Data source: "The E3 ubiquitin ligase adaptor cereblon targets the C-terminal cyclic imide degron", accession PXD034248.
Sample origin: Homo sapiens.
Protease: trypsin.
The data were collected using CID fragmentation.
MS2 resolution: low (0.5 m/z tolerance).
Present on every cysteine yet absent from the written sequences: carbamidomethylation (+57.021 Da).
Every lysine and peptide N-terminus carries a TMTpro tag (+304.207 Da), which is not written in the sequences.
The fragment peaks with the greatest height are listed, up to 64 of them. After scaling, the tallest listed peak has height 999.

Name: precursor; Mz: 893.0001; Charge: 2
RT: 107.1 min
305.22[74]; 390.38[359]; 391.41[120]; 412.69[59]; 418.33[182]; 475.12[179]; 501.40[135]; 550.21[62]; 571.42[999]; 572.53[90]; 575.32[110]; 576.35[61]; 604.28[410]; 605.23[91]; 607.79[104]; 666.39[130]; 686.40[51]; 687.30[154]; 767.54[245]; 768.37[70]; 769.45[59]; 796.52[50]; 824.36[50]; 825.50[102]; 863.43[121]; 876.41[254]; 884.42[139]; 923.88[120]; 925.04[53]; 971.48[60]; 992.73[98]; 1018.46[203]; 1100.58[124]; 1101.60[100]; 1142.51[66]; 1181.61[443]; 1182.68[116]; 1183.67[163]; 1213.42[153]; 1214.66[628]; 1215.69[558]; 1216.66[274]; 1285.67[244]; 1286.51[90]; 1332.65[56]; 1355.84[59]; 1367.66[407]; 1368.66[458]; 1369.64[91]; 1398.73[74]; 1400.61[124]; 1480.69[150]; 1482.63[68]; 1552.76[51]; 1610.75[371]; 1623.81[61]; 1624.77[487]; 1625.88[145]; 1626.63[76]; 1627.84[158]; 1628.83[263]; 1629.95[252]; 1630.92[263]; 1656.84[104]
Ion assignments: 390.38 [a1]; 418.33 [b1]; 475.12 [b2]; 571.42 [y5]; 572.53 [y5 iso1]; 604.28 [b3]; 605.23 [b3 iso1]; 686.40 [y6]; 767.54 [b4]; 768.37 [b4 iso1]; 824.36 [b5]; 971.48 [b6]; 1018.46 [y9]; 1181.61 [y10]; 1182.68 [y10 iso1]; 1214.66 [b8]; 1215.69 [b8 iso1]; 1285.67 [b9]; 1286.51 [b9 iso1]; 1367.66 [y12]; 1398.73 [b10]; 1610.75 [b12]
Call: LGEYGFQN[Deamidated]ALIVR (fairly high)
Molecular formula: C76[13C]7H130N18[15N]2O23
Precursor error: +3.5 ppm
Intensity explained: 51%
Protein match: Albumin (ALB, P02769)
Taxon: Bos taurus